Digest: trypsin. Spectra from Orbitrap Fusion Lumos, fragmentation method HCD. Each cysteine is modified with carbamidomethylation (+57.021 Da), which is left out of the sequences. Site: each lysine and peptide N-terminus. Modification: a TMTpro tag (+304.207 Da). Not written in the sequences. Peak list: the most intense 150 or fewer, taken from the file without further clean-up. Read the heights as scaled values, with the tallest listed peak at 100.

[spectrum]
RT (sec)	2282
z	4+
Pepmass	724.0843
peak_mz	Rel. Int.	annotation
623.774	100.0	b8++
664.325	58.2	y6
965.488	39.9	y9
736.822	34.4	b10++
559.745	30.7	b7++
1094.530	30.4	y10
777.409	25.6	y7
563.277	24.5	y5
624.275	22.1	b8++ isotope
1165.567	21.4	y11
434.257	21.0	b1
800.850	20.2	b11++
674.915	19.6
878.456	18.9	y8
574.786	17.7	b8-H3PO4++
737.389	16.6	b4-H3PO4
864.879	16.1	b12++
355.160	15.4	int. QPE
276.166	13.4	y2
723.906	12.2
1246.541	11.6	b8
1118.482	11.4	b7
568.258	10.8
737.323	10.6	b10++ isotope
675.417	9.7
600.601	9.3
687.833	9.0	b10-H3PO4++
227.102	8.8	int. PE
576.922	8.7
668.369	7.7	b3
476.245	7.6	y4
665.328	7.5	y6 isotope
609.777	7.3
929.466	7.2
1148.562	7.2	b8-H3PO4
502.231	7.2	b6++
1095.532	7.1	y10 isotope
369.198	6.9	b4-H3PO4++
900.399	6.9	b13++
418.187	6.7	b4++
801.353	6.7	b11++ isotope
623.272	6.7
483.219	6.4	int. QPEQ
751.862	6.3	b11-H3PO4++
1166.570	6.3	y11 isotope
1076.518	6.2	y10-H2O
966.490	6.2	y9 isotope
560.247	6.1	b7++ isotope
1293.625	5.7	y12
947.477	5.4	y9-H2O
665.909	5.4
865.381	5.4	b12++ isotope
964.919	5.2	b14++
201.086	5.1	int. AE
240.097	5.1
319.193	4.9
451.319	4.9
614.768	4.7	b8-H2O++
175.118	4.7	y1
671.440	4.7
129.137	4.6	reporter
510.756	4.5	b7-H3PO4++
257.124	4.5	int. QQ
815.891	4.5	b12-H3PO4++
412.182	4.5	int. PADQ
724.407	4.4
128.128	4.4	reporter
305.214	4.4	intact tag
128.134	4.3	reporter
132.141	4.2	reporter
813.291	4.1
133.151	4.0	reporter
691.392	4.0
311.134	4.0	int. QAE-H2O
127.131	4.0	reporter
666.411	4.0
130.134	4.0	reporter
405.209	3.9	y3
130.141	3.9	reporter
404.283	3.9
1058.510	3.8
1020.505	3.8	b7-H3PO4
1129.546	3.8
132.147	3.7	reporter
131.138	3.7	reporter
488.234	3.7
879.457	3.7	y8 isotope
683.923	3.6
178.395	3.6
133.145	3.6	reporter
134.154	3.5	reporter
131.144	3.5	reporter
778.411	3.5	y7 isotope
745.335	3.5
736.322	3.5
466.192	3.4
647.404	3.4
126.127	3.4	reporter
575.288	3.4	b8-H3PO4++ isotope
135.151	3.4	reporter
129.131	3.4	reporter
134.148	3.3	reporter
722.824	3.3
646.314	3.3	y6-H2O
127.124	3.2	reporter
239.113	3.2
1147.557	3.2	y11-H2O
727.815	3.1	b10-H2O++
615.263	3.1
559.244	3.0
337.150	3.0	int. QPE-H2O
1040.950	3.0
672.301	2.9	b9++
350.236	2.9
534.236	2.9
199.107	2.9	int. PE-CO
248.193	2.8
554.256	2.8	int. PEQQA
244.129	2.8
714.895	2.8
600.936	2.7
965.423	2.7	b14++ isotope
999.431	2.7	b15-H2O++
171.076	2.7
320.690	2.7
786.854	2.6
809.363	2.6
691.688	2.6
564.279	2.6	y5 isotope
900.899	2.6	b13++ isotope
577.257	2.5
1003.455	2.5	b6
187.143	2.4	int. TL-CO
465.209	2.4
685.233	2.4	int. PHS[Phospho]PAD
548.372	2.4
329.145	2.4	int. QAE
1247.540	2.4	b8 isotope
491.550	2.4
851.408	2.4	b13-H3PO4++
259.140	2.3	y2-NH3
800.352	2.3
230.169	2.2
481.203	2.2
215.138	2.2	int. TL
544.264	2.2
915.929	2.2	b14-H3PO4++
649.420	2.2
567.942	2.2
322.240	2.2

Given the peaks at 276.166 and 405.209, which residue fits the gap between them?
The match is glutamate (E): gap 129.043, residue mass 129.043.

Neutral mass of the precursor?
2892.308 Da = 4 × (m/z − 1.00728).

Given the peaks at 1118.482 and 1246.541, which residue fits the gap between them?
A residue mass of 128.059, that of glutamine (Q), matches the observed gap of 128.059.

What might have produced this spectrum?
EPHS[Phospho]PADQPEQQAESTLTSAETR
Match confidence: 99%
Lower-ranked matches: none close

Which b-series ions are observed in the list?
b1, b3, b4, b6, b7, b8, b9, b10, b11, b12, b13 and b14.

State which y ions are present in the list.
y1, y2, y3, y4, y5, y6, y7, y8, y9, y10, y11 and y12.

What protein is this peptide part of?
Zinc finger protein 106 (ZNF106, Q9H2Y7), residues 1325 to 1347.